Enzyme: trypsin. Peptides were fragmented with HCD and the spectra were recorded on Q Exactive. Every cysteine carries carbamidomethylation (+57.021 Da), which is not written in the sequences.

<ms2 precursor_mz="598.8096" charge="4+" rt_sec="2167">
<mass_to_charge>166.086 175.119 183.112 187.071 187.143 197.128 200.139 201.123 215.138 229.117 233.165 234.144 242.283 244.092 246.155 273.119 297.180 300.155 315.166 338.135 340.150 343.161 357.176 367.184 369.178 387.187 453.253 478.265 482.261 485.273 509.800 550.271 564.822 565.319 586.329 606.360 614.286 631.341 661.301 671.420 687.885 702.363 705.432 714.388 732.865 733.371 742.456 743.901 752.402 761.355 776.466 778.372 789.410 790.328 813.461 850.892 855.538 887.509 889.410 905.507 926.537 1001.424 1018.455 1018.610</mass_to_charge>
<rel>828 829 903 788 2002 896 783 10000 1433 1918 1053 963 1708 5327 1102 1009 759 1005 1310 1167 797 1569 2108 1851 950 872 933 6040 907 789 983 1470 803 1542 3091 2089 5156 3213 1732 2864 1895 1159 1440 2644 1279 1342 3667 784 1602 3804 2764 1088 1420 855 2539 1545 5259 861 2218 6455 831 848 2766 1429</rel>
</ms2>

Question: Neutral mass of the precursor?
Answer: M = (m/z − 1.00728) × 4 = 2391.209 Da.

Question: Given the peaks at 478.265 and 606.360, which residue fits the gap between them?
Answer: The residue matching the gap of 128.095 is lysine (K), residue mass 128.095.

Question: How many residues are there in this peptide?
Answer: 21 residues long.

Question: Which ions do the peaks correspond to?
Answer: y2 = 234.144; y4 = 478.265; y5 = 606.360; y6 = 705.432; y7 = 776.466; y8 = 905.507; y8++ = 453.253; y9++ = 509.800; y11++ = 631.341; y12++ = 687.885; y13++ = 752.402; b2 = 229.117; b6 = 614.286; b7 = 761.355; b8 = 889.410; b9 = 1018.455; y10-H2O++ = 564.822; y10-NH3++ = 565.319; y13-NH3++ = 743.901; b9-NH3 = 1001.424; a2 = 201.123; int(DQ) = 244.092; int(EAV) = 300.155; int(LDQ) = 357.176

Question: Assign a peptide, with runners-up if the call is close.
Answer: DLGRGDFQELDQIEAVKPFSK
How sure: 0.99

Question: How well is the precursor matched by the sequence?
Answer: By calculation the m/z is 598.8090, which means an error of +0.9 ppm.

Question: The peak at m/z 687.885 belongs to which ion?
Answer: m/z 687.885 represents y12++, namely the last 12 residues (LDQIEAVKPFSK), charge 2+.